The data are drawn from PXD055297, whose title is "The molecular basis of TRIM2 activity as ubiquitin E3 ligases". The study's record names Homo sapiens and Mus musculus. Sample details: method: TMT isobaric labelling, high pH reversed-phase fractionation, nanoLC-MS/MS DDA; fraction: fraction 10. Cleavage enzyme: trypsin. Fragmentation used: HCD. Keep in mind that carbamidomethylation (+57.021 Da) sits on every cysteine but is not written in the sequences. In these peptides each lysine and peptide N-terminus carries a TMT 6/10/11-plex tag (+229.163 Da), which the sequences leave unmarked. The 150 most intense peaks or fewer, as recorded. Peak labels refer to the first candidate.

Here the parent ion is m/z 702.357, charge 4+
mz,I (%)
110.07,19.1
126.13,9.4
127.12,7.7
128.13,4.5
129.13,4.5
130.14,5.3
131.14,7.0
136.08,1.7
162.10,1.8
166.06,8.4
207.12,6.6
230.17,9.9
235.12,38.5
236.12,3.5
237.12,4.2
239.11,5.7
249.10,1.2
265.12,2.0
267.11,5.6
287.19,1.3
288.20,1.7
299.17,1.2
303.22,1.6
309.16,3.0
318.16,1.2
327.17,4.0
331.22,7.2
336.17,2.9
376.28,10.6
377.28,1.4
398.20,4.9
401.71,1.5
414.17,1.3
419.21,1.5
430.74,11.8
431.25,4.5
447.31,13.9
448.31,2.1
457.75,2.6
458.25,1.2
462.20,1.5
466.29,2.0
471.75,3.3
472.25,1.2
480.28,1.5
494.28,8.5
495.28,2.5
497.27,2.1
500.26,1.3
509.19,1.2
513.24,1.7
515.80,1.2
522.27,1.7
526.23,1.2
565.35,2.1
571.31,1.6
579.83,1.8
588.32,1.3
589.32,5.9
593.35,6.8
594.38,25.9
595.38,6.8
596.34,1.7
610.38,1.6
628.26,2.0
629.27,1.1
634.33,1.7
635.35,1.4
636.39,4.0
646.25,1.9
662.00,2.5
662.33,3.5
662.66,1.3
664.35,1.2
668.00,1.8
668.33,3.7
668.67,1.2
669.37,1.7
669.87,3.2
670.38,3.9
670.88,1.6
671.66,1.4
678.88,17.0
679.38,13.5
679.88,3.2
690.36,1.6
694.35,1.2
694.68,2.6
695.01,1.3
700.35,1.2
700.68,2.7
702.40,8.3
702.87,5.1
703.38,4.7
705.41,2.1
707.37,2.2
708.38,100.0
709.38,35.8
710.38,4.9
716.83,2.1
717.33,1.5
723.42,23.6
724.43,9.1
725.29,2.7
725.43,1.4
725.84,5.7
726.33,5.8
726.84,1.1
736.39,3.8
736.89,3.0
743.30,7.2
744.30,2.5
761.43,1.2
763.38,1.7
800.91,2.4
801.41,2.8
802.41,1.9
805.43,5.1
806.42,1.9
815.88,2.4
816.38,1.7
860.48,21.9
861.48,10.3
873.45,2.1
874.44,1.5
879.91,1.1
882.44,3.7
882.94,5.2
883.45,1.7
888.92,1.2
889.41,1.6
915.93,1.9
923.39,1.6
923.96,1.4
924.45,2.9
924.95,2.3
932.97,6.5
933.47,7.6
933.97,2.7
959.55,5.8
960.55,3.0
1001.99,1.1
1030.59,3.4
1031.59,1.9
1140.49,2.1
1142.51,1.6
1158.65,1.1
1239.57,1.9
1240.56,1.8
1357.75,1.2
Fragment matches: 110.07 = Imm-H, 126.13 = reporter ion, 127.12 = reporter ion, 128.13 = reporter ion, 129.13 = reporter ion, 130.14 = reporter ion, 131.14 = reporter ion, 136.08 = Imm-Y, 207.12 = int(PH-CO), 230.17 = cleaved tag, 235.12 = int(PH), 236.12 = int(PH) isotope, 237.12 = int(TY-CO), 239.11 = int(HT), 249.10 = int(HE-H2O), 265.12 = int(TY), 267.11 = int(HE), 299.17 = int(QAV), 303.22 = a(1), 309.16 = int(PTQ-H2O), 318.16 = int(PHT-H2O), 327.17 = int(PTQ), 331.22 = b(1), 336.17 = int(PHT), 376.28 = y(1), 377.28 = y(1) isotope, 398.20 = int(PTQA), 414.17 = int(HEF), 430.74 = y(5)++, 431.25 = y(5)++ isotope, 447.31 = y(2), 448.31 = y(2) isotope, 466.29 = a(2), 471.75 = b(6)++, 472.25 = b(6)++ isotope, 480.28 = y(6)++, 494.28 = b(2), 495.28 = b(2) isotope, 497.27 = int(PTQAV), 509.19 = int(TYED), 515.80 = y(7)++, 522.27 = b(7)++, 565.35 = a(3), 571.31 = y(8)-NH3++, 579.83 = y(8)++, 593.35 = b(3), 594.38 = y(3), 595.38 = y(3) isotope, 634.33 = int(PTQAVH), 668.00 = y(15)+++, 668.33 = y(15)+++ isotope, 668.67 = y(15)+++ 2nd isotope, 669.87 = y(10)-H2O++, 678.88 = y(10)++, 679.38 = y(10)++ isotope, 679.88 = y(10)++ 2nd isotope, 690.36 = b(4)-H2O, 700.35 = y(16)+++, 700.68 = y(16)+++ isotope, 705.41 = y(4)-H2O, 708.38 = b(4), 709.38 = b(4) isotope, 710.38 = b(4) 2nd isotope, 716.83 = b(10)-H2O++, 717.33 = b(10)-H2O++ isotope, 723.42 = y(4), 724.43 = y(4) isotope, 725.43 = y(4) 2nd isotope, 725.84 = b(10)++, 726.33 = b(10)++ isotope, 736.39 = y(11)++, 736.89 = y(11)++ isotope, 743.30 = int(PHTYED), 744.30 = int(PHTYED) isotope, 800.91 = y(12)++, 801.41 = y(12)++ isotope, 805.43 = b(5), 806.42 = b(5) isotope, 815.88 = b(12)-H2O++, 816.38 = b(12)-H2O++ isotope, 860.48 = y(5), 861.48 = y(5) isotope, 873.45 = y(13)-H2O++, 879.91 = b(13)-H2O++, 882.44 = y(13)++, 882.94 = y(13)++ isotope, 883.45 = y(13)++ 2nd isotope, 888.92 = b(13)++, 923.96 = y(14)-H2O++, 932.97 = y(14)++, 933.47 = y(14)++ isotope, 933.97 = y(14)++ 2nd isotope, 959.55 = y(6), 960.55 = y(6) isotope, 1030.59 = y(7), 1031.59 = y(7) isotope, 1158.65 = y(8)
Peptide call: TYVDPHTYEDPTQAVHEFAK
P(correct): 0.99
Chemical formula: C122[13C]8H190N28[15N]2O39
Explained intensity: 84%
Bond coverage: 18 of 19
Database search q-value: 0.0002
Observed mass: 2805.399 Da